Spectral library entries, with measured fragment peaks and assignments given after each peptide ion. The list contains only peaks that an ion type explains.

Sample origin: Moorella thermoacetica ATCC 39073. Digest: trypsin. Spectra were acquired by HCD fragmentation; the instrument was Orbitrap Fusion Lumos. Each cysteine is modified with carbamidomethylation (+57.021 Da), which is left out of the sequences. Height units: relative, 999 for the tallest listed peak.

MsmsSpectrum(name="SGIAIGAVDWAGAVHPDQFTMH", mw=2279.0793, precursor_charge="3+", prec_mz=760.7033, mz_values=[110.072, 120.081, 143.118, 156.077, 157.134, 159.091, 171.113, 185.129, 228.135, 240.134, 242.151, 258.145, 287.116, 301.187, 311.170, 329.183, 341.145, 343.161, 388.166, 414.269, 442.266, 663.295, 748.839, 806.353, 809.405, 875.370, 919.918, 994.426, 1012.432, 1239.556, 1310.597], intensity_values=[378, 307, 164, 747, 270, 231, 169, 185, 179, 124, 293, 999, 193, 96, 102, 799, 121, 104, 115, 99, 95, 152, 112, 165, 96, 662, 124, 146, 364, 384, 316], label=["H immonium", "F immonium", "int GI-CO", "y1", "int IA-CO", "W immonium", "int GI", "int IA", "int GAV", "b3-H2O", "int GIA", "b3", "y2", "a4", "b4-H2O", "b4", "int PDQ", "int GAVD", "y3", "a5", "b5", "y5", "y13++", "y14++", "b17++", "y7", "y17++", "y8-H2O", "y8", "y11", "y12"])
Reliability: firm

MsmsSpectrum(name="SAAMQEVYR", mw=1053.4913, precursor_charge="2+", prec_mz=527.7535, mz_values=[131.082, 136.076, 157.109, 158.093, 159.077, 175.090, 175.119, 203.086, 212.103, 230.114, 258.108, 260.107, 321.157, 331.144, 338.183, 338.674, 347.681, 357.178, 361.154, 389.148, 404.687, 413.198, 437.251, 548.284, 566.294, 677.325, 694.352, 808.369, 825.393, 879.397, 896.429, 967.470], intensity_values=[549, 92, 27, 28, 523, 167, 196, 64, 35, 518, 48, 64, 51, 28, 171, 104, 35, 24, 30, 44, 42, 62, 204, 22, 499, 208, 999, 29, 745, 35, 968, 31], label=["a2", "Y immonium", "y1-H2O", "y1-NH3", "b2", "int AM-CO", "y1", "int AM", "b3-H2O", "b3", "int QE", "int MQ", "y2-NH3", "int AMQ", "y2", "y5-H2O++", "y5++", "int QEV", "b4", "int MQE", "y6-NH3++", "y6++", "y3", "y4-H2O", "y4", "y5-NH3", "y5", "y6-NH3", "y6", "y7-NH3", "y7", "y8"])
Reliability: firm